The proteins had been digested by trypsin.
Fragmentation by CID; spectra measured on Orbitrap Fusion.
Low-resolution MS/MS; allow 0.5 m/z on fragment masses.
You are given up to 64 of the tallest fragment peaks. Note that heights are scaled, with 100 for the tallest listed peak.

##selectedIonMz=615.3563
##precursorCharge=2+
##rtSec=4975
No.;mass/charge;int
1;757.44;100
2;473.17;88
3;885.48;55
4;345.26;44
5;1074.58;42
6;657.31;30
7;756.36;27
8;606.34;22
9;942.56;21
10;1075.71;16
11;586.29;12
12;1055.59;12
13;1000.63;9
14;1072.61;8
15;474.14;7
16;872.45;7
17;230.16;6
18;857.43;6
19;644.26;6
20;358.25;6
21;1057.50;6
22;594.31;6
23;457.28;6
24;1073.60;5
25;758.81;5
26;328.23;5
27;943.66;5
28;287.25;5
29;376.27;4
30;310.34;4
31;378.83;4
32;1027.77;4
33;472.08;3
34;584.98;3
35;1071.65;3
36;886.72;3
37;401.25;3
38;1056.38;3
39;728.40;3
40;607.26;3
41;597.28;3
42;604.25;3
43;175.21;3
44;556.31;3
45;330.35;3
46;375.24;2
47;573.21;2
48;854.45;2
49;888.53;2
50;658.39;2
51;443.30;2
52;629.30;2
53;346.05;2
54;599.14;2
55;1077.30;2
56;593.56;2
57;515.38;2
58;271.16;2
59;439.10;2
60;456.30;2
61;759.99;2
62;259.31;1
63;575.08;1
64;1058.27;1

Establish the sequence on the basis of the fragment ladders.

The precursor, m/z 615.3563 with charge state 2+, has neutral mass 1228.698 Da.

Beginning at water plus a proton (19.018), read the y ions from the C-terminus:
y1 175.21: +156.19 = R
y3 345.26: +170.05 = a gap consistent with A + V, or G + L/I
y5 573.21: +227.95 = a gap consistent with D + L/I, or E + V, or M + P, or N + N
y6 644.26: +71.05 = A
y7 757.44: +113.18 = L/I
y8 872.45: +115.01 = D
Last y ion to MH+: 357.26 = a gap consistent with Q, or A + G, after taking off the terminal +229.16

b series, read from the N-terminus, beginning at a proton (1.007):
b(n) 358.25: +357.24 = a gap consistent with Q, or A + G, after taking off the terminal +229.16
b(n) 473.17: +114.92 = D
b(n) 586.29: +113.12 = L/I
b(n) 657.31: +71.02 = A
b(n) 756.36: +99.05 = V
b(n) 885.48: +129.12 = E
b(n) 942.56: +57.08 = G
b(n) 1055.59: +113.03 = L/I
Delta (MH+ - H2O - last b): 156.10 = R

Combined: [gap 357.24]DLAVEGLR. These steps give only the mass of each gap. L stands for leucine or isoleucine, which have the same mass.

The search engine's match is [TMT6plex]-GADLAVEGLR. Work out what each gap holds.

[TMT6plex]-GA weighs 357.222, for the gap of 357.24.
Total: 1228.698 Da calculated, 1228.698 Da from the precursor.

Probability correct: 0.99
Labelled peaks: 175.21 -> y1 | 328.23 -> y3-NH3 | 330.35 -> a2 | 345.26 -> y3 | 358.25 -> b2 | 457.28 -> y4-NH3 | 473.17 -> b3 | 556.31 -> y5-NH3 | 573.21 -> y5 | 586.29 -> b4 | 606.34 -> precursor-H2O^2+ | 644.26 -> y6 | 657.31 -> b5 | 658.39 -> b5 13C | 728.40 -> a6 | 756.36 -> b6 | 757.44 -> y7 | 854.45 -> y8-H2O | 857.43 -> a7 | 872.45 -> y8 | 885.48 -> b7 | 942.56 -> b8 | 943.66 -> b8 13C | 1055.59 -> b9